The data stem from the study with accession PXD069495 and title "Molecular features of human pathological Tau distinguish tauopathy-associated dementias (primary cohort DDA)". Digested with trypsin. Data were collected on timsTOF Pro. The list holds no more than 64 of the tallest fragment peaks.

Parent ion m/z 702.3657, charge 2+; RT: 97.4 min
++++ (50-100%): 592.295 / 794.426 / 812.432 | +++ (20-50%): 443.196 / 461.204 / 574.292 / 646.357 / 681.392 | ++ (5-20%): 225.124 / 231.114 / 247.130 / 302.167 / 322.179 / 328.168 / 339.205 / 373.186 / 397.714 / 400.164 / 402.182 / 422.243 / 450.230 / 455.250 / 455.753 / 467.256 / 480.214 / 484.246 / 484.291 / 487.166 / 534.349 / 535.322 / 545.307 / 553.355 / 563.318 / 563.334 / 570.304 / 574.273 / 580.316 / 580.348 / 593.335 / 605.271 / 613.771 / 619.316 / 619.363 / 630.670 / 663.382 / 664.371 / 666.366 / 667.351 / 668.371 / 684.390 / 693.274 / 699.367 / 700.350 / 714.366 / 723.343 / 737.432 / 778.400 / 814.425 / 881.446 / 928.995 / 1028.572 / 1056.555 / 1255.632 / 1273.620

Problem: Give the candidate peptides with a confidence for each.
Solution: QPIQITMPFTDI [high]

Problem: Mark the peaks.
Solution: 247.130 (y2), 322.179 (b3-NH3), 339.205 (b3), 450.230 (b4-NH3), 461.204 (internal PFTD), 467.256 (b4), 563.318 (b5-NH3), 574.292 (y5-H2O), 580.348 (b5), 592.295 (y5), 663.382 (b6-H2O), 664.371 (b6-NH3), 681.392 (b6), 723.343 (y6), 794.426 (b7-H2O), 812.432 (b7), 1056.555 (b9)

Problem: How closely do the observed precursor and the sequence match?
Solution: The calculated value is m/z 702.3656, and the resulting error is +0.1 ppm.

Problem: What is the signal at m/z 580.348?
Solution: Identity of m/z 580.348: b5 - the first 5 residues (QPIQI), charge 1+.

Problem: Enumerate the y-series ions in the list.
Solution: y2, y5 and y6.

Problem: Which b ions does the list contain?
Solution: b3, b4, b5, b6, b7 and b9.